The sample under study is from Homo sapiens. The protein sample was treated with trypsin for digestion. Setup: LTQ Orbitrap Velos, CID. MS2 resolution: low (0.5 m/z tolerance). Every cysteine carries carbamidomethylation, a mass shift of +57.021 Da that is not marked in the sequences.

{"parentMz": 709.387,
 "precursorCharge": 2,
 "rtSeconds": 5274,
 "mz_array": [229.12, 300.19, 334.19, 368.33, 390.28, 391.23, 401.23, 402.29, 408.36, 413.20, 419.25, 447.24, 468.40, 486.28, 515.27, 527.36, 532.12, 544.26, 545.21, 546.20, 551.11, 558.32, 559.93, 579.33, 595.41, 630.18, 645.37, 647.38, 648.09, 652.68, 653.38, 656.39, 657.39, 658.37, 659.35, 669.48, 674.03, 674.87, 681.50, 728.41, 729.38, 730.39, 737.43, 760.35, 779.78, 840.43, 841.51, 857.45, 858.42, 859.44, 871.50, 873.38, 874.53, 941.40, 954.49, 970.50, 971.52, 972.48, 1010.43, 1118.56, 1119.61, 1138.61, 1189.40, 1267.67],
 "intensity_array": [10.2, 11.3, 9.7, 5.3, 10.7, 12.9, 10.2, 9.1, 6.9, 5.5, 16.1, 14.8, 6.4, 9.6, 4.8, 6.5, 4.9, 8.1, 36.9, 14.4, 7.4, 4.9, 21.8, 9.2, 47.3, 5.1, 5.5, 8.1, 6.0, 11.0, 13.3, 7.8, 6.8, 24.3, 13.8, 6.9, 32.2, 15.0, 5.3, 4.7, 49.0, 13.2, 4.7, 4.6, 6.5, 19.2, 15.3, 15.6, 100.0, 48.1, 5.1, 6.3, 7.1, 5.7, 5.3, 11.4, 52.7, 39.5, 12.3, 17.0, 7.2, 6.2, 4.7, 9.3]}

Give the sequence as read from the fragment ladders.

Neutral precursor mass: 1416.759 Da, from m/z 709.387 at charge 2+.

The y-ion series, read from the C-terminus, with a start of 19.018 (water plus a proton):
y(n) 408.36: +389.34 = a gap, left open
y(n) 545.21: +136.85 = H
y(n) 658.37: +113.16 = L/I
y(n) 729.38: +71.01 = A
y(n) 858.42: +129.04 = E
y(n) 971.52: +113.10 = L/I
y(n) 1118.56: +147.04 = F
Delta (MH+ - last y): 299.21 = perhaps L/I + W (order unknown)

b series (read from the N-terminus; start 1.007, a proton):
b2 229.12: +228.11 = perhaps D + L/I, or E + V, or M + P, or N + N (order unknown)
b3 300.19: +71.07 = A
b4 447.24: +147.05 = F
b(n) 760.35: +313.11 = a gap, left open
b(n) 873.38: +113.03 = L/I
b(n) 1010.43: +137.05 = H
b(n) 1138.61: +128.18 = K/Q
b(n) 1267.67: +129.06 = E
MH+ minus water minus the last b ion: 132.09 = a gap, left open

Partial sequence: [228.11]AFLEALH(K/Q)E[132.09]. Any L could be I.

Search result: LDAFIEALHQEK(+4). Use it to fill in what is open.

LD accounts for the 228.11 gap (calc. 228.111).
K(+4) accounts for the 132.09 gap (calc. 132.120).
Whole peptide: calculated 1416.755 Da, measured 1416.759.

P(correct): 99%
Fragment matches:
y3	408.36
y4	545.21
y5	658.37
y6	729.38
y7	858.42
y8	971.52
y8^2+	486.28
y9	1118.56
y9^2+	559.93
y10^2+	595.41
b2	229.12
b3	300.19
b4	447.24
b7	760.35
b8	873.38
b9	1010.43
b10	1138.61
b11	1267.67
y3-H2O	390.28
y3-NH3	391.23
y4-H2O	527.36
y7-H2O	840.43
y8-NH3	954.49
a4	419.25
y4 isotope	546.20
y5 isotope	659.35
y6 isotope	730.39
y7 isotope	859.44
y8 isotope	972.48
y9 isotope	1119.61